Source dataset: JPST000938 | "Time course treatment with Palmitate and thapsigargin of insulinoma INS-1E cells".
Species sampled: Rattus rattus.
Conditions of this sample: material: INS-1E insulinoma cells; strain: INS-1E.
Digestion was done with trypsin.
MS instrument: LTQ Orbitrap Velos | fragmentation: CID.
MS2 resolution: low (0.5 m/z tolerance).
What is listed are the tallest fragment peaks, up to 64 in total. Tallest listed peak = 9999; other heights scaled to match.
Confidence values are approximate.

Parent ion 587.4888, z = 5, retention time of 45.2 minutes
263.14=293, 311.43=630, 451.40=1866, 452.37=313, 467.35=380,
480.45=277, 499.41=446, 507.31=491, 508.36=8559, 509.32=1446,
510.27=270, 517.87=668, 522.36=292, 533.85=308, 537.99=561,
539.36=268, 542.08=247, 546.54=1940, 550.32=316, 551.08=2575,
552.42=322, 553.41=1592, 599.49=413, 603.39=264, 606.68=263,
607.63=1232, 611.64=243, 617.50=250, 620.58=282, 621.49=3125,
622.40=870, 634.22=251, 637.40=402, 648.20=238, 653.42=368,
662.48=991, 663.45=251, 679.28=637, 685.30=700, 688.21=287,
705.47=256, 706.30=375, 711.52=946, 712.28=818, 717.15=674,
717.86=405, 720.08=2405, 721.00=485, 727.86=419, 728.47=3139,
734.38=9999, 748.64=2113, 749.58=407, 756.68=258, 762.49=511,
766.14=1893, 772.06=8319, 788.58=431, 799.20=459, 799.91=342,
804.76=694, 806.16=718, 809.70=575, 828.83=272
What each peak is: 451.40 = y1, 508.36 = y2, 621.49 = y3, 553.41 = b8 2+, 772.06 = b19 3+, 550.32 = a3, 662.48 = b10 2+ or y9 2+, 720.08 = b11 2+ or y10 2+, 734.38 = y4 or b18 3+, 748.64 = y11 2+ or b12 2+, 452.37 = y1 isotope, 509.32 = y2 isotope, 622.40 = y3 isotope
Top candidate: [iTRAQ8plex]-SGEHDFGAAFDGDGDRNM[Oxidation]ILGK[iTRAQ8plex]
ID confidence: 0.99
Lower-ranked matches: nothing close
Molecular formula: C111[13C]14H193N35[15N]2O42S
Error: -5.4 ppm
Matched intensity: 58%
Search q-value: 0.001